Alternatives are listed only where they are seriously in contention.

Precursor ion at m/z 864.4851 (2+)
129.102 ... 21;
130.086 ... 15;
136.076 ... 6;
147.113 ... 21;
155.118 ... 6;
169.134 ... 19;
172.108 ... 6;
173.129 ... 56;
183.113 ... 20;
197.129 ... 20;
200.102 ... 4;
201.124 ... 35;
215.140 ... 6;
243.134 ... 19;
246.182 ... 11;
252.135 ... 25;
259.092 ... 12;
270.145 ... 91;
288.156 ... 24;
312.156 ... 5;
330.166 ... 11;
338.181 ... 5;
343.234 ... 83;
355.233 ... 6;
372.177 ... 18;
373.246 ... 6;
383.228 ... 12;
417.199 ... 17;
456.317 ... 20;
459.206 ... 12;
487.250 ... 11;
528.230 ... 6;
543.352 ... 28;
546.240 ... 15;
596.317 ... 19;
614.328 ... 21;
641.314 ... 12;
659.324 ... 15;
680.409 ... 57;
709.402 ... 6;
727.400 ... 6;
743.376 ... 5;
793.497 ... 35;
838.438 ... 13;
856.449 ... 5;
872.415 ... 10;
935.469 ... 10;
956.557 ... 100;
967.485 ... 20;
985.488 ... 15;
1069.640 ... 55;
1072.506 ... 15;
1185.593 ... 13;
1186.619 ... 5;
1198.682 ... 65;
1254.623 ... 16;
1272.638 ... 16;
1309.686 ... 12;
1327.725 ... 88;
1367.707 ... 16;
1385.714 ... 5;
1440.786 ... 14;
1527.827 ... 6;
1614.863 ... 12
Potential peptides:
#1 ISSIEEIYLHSLPVK | 99%
PTMs: none
Precursor error: +3.0 ppm
Bond coverage: 14 of 14
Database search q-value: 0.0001
Source protein: Small ribosomal subunit protein uS5 (BJF96_g712, A0A2J8FMG1)
Protein positions: 58-72
Neutral mass: 1726.956 Da
Stretches of unproven order: none
Interpreted peaks: y(1) (147.113), y(2) (246.182), y(3) (343.234), y(4) (456.317), y(5) (543.352), y(6) (680.409), y(7) (793.497), y(8) (956.557), y(9) (1069.640), y(10) (1198.682), y(11) (1327.725), y(12) (1440.786), y(13) (1527.827), y(14) (1614.863), b(2) (201.124), b(3) (288.156), b(6) (659.324), b(8) (935.469), b(10) (1185.593), b(11) (1272.638), b(12) (1385.714), y(1)-H2O (129.102), y(1)-NH3 (130.086), b(2)-H2O (183.113), b(3)-H2O (270.145), b(4)-H2O (383.228), b(6)-H2O (641.314), b(11)-H2O (1254.623), b(12)-H2O (1367.707), a(2) (173.129), PV-CO internal (169.134), PV internal (197.129), IE-CO internal (215.140), IE internal (243.134), EE internal (259.092), SIE-H2O internal (312.156), SIE internal (330.166), LHS internal (338.181), IEE internal (372.177), SSIE internal (417.199), SIEE internal (459.206), imm(Y) (136.076)

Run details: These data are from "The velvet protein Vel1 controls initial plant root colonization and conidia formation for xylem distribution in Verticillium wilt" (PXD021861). The biological material was derived from Verticillium dahliae JR2. Conditions of this sample: strain: JR2; material: mycelium; medium: potato dextrose medium; time: 72 h growth; extract: GFP-Trap affinity pull-down. Digestion was done with trypsin. Spectrometer: Q Exactive HF. Multiply charged fragments may be listed at their singly charged m/z, since the data were charge-deconvoluted.